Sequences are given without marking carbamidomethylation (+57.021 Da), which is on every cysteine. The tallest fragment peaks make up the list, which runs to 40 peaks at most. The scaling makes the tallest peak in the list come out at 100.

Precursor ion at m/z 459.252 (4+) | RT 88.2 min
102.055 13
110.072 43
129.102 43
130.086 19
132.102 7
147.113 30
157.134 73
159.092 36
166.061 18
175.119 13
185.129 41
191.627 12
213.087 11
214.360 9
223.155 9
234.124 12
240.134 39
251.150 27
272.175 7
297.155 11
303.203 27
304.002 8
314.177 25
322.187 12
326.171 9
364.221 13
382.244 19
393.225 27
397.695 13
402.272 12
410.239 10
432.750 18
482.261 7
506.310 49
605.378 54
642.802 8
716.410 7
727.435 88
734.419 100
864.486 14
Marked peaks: y1 = 147.113, y3 = 303.203, y4 = 402.272, y7 = 727.435, y7 2+ = 364.221, y8 = 864.486, y8 2+ = 432.750, y1-H2O = 129.102, y1-NH3 = 130.086, b2-H2O = 240.134, b3-H2O = 297.155, b4-H2O = 410.239, a1 = 102.055, internal PDI = 326.171, internal PDIVG = 482.261, imm. H = 110.072, imm. W = 159.092
Candidate sequences:
- EKGINEWIHPDIVGVK [0.90]
PTMs: none | Calculated mass: 1832.9785 Da | Explained intensity: 44% | Cleavages seen: 5 of 15 | Protein match: HrgA protein (hrgA, A0AAI8MQ74) | Protein's organism: Helicobacter cinaedi | Observed mass: 1832.979 Da | Residues the ladder does not order: E1-I8, P10-I12, G14-V15
Apparently also in the isolation window: ALEVIAFR, charge 2, m/z 459.77; its peaks: y1 = 175.119, b2 = 185.129, y2 = 322.187, y3 = 393.225, y4 = 506.310, y5 = 605.378, y6 = 734.419

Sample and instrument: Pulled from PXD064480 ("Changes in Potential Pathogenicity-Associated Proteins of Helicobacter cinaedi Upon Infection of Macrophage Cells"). Sample species: Helicobacter cinaedi CCUG 18818 = ATCC BAA-847. Recorded for this sample: strain: ATCC BAA-847. Peptides were generated by digestion with trypsin. Measured on Q Exactive HF.